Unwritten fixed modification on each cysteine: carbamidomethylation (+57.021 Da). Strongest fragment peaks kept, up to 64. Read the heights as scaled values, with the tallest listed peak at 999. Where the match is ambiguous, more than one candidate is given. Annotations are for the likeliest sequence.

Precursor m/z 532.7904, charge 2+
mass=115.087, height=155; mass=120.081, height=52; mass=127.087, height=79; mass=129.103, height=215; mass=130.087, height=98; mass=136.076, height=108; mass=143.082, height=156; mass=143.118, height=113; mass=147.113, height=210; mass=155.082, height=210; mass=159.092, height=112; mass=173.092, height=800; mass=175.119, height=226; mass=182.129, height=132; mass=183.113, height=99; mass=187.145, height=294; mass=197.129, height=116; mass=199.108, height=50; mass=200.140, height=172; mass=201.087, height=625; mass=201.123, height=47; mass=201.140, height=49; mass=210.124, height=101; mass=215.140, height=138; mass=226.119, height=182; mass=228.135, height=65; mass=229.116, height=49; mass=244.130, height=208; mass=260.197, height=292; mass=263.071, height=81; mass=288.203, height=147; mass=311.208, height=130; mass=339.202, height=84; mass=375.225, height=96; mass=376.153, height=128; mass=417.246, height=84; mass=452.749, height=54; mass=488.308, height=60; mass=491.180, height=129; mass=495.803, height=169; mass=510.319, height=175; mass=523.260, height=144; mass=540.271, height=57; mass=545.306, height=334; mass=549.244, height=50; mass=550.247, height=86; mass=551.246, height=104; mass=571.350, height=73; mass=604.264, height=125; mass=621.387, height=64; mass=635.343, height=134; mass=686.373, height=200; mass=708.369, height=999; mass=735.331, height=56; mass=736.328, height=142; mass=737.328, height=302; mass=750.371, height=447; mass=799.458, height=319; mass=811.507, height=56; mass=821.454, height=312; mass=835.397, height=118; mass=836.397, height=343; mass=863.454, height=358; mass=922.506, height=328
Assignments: y5 (708.37) | y4 (545.31) | y7 (922.51) | y6 (821.45) | y1 (175.12) | b3 (244.13) | b3-H2O (226.12) | b2 (143.08) | a2 (115.09) | y2 (288.20) | immonium Y (136.08) | y3 (417.25) | b4-H2O (339.20) | y7-H2O++ (452.75)
Possible sequences:
1. AATLYQELR: secure, 99%
Molecular formula: C47H77N13O15 | Calculated mass: 1063.5662 Da | Bond coverage: 7 of 8 | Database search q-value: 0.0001 | Protein: Mannosyl-oligosaccharide glucosidase isoform X1 (mogs, A0AC58JCS0) | Location: 784-792
Further peaks fit a co-eluting peptide: AEIDM[Oxidation]LDIK, 2+, precursor 532.27. Ions: y1 (147.11) | b2 (201.09) | y2 (260.20) | y3 (375.23) | y4 (488.31) | y5 (635.34) | y6 (750.37) | y7 (863.45)

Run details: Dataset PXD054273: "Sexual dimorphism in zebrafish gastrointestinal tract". The sample analysed here came from Danio rerio. The peptides result from digestion with trypsin. Fragment spectra were generated by HCD and measured on Q Exactive HF.